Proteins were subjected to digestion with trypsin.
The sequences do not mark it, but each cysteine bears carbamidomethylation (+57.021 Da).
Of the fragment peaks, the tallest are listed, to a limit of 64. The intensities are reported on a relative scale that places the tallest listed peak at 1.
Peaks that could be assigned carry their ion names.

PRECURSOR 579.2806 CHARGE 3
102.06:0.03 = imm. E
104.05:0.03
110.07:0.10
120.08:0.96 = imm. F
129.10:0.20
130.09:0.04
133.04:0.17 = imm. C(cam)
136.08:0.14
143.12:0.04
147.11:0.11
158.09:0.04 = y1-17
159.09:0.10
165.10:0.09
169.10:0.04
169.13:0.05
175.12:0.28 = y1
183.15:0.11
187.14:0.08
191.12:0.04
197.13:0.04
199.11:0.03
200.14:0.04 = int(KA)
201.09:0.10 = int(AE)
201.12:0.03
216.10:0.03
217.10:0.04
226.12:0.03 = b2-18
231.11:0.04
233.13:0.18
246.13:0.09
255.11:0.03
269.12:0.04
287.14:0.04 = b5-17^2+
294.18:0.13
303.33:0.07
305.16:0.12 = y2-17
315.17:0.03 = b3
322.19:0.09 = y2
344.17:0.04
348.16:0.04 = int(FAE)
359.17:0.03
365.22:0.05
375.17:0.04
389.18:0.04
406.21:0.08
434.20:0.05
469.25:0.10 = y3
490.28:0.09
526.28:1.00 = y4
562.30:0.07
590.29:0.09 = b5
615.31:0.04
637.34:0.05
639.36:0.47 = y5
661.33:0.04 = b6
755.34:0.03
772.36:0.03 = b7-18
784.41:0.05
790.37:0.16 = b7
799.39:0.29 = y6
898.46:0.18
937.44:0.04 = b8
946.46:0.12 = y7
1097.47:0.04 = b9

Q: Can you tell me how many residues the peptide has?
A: Number of residues: 14.

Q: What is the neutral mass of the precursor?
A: It comes to 1734.820 Da, via (m/z − 1.00728) × 3.

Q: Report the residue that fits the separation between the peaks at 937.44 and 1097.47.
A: Delta = 160.03; match: cysteine (C) with carbamidomethylation (residue mass 160.03).

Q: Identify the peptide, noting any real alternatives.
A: DKAQFAEFCIGFFR
Reliability: 98%
Competing matches: none close

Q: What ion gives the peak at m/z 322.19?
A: m/z 322.19 represents y2, namely the last 2 residues (FR), charge 1+.